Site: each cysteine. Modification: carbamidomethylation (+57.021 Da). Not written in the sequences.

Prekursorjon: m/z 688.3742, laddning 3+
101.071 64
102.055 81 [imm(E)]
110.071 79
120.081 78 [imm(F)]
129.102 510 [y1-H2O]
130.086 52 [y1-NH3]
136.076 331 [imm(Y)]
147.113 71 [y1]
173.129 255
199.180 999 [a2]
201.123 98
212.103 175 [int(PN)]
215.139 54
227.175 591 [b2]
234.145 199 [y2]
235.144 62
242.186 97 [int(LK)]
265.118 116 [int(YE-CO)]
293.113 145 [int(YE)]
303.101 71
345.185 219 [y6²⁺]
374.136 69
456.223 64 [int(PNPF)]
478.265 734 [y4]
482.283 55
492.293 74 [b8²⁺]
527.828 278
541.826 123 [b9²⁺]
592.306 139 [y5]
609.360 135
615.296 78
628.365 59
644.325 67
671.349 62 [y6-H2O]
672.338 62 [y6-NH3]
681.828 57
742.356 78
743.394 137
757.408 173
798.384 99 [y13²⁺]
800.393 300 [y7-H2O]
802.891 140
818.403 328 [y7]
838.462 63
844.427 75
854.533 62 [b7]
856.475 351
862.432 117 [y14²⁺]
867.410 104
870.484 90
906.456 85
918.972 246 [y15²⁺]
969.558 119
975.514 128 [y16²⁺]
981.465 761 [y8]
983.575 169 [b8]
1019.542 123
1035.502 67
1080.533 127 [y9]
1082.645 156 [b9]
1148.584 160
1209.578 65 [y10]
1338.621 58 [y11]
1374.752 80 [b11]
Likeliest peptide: ILLKKEEEVYEPNPFSK (prob. 99%)
Mods: none | Elemental formula: C96H151N21O29 | Theoretical neutral mass: 2062.0987 Da | Explained intensity: 70% | Backbone bonds with an ion: 14 of 16 | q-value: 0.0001 | Protein match: Muscular LMNA-interacting protein (MLIP, Q5VWP3) | Protein positions: 878-894 | Order not fixed by the main ion series: K5-E6, P14-F15

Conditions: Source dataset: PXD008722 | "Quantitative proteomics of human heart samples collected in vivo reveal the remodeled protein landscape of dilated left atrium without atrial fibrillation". The sample comes from Homo sapiens. Experimental condition: material: right atrium biopsy; clinical group: mitral valve regurgitation; fraction: 6. Peptides were produced with trypsin as the protease. Note that the data were acquired on Q Exactive with HCD fragmentation.